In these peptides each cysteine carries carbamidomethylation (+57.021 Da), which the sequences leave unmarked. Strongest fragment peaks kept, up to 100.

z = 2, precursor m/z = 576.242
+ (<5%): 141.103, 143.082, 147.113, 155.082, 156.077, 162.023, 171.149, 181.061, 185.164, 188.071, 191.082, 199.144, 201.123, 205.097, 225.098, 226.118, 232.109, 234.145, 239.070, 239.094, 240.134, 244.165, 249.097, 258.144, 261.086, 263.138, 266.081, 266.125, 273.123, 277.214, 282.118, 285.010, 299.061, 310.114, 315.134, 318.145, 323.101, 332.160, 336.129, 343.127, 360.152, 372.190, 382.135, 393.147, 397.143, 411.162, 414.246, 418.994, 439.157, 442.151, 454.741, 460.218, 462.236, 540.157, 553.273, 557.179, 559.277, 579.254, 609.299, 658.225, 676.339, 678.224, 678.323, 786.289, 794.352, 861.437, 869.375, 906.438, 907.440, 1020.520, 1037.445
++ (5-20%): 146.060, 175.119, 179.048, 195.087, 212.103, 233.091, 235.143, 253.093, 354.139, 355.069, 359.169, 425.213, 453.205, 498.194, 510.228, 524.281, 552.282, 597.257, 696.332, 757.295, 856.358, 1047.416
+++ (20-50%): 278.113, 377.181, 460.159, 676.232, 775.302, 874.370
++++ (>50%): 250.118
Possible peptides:
* NYVVTDHGSC	99%
Mods: only the fixed ones; Chemical formula: C47H70N14O18S; Monoisotopic mass: 1150.4713 Da; Bond coverage: 7 of 9; From protein: Epidermal growth factor receptor (EGFR, P00533); Species: Homo sapiens
What each peak is: 250.12 is a(2)+, 775.30 is y(7)+, 874.37 is y(8)+, 278.11 is b(2)+, 676.23 is y(6)+, 377.18 is b(3)+, 460.16 is y(4)+, 757.30 is y(7)-H2O+, 453.21 is internal VTDH, 179.05 is y(1)+, 354.14 is internal TDH, 195.09 is internal HG, 235.14 is internal YV-CO, 253.09 is internal DH, 359.17 is b(3)-H2O+, 856.36 is y(8)-H2O+, 658.23 is y(6)-H2O+, 225.10 is internal DH-CO, 171.15 is internal VV-CO, 442.15 is y(4)-H2O+, 261.09 is b(2)-NH3+, 411.16 is internal TDHG, 336.13 is internal TDH-H2O, 310.11 is internal DHG, 323.10 is y(3)+, 199.14 is internal VV, 282.12 is internal HGS, 360.15 is b(3)-NH3+, 266.08 is y(2)+, 397.14 is internal DHGS, 869.38 is b(8)-NH3+, 557.18 is y(5)-H2O+, 201.12 is internal VT, 263.14 is internal YV

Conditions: Sample: Homo sapiens. Fragmentation was carried out by HCD.